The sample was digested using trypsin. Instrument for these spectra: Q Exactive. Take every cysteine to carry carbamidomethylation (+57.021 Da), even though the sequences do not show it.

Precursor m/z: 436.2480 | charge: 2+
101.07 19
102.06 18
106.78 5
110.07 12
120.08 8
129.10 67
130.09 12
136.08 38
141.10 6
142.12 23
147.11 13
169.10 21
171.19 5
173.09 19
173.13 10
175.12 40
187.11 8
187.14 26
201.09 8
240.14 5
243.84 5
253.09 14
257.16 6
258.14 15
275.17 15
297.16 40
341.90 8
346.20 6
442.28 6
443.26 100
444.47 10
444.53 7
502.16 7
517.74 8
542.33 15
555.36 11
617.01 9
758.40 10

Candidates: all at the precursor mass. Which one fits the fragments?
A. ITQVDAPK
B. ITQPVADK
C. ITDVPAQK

ITDVPAQK, option C. Ion types: b and y; matched: 2 for A, 2 for B and 6 for C.

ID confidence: 99%
Peaks accounted for: immonium Q = 101.07, y1-H2O = 129.10, y1-NH3 = 130.09, y1 = 147.11, a2 = 187.14, y2-H2O = 257.16, y2-NH3 = 258.14, y2 = 275.17, int PAQ = 297.16, y3 = 346.20, y4 = 443.26, y5 = 542.33, y7 = 758.40